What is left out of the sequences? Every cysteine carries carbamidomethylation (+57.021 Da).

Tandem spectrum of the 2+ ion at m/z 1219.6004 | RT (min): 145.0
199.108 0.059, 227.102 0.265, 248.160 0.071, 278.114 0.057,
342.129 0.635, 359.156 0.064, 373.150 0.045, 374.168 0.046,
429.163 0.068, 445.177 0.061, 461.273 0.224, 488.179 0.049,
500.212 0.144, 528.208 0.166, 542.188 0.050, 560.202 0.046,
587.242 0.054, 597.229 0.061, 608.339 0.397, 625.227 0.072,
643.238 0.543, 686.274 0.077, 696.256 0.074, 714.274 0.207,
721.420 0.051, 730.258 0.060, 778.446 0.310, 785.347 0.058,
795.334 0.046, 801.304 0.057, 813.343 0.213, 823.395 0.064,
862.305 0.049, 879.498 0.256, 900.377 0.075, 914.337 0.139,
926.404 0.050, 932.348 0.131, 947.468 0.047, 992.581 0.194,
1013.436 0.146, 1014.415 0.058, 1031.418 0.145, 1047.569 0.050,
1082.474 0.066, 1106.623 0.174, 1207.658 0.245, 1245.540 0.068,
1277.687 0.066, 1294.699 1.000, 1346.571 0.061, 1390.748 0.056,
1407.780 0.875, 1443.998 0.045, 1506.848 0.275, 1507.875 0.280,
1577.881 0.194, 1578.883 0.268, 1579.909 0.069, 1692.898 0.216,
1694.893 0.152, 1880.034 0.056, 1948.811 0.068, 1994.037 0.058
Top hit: MSPEDWDAVISTNLTGLFNVTK
P(correct): 99%
PTMs: none
Elemental formula: C108H168N26O36S
Error: +1.1 ppm
Bonds covered: 16 of 21
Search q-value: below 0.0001
Taxon: Bdellovibrio bacteriovorus
Observed mass: 2437.186 Da
Order not fixed by the main ion series: M1-E4, N19-V20, T21-K22
Explained peaks: 199.108 internal PE-CO | 227.102 internal PE | 248.160 y2+ | 342.129 internal PED | 373.150 internal WDA | 429.163 internal SPED | 445.177 b4+ | 461.273 y4+ | 488.179 internal DWDA | 528.208 internal PEDW | 542.188 b5-H2O+ | 560.202 b5+ | 608.339 y5+ | 643.238 internal PEDWD | 714.274 internal PEDWDA | 721.420 y6+ | 778.446 y7+ | 879.498 y8+ | 914.337 b8-H2O+ | 932.348 b8+ | 992.581 y9+ | 1031.418 b9+ | 1106.623 y10+ | 1207.658 y11+ | 1277.687 y12-NH3+ | 1294.699 y12+ | 1390.748 y13-NH3+ | 1407.780 y13+ | 1506.848 y14+ | 1577.881 y15+ | 1578.883 y15+ 13C | 1692.898 y16+ | 1994.037 y18+

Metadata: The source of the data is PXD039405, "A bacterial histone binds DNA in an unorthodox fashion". The sample: organism: Bdellovibrio bacteriovorus; material: cells; extract: whole cell extract; method: Q Exactive, HCD, 120 min gradient. The digesting enzyme was trypsin. Acquired with HCD fragmentation.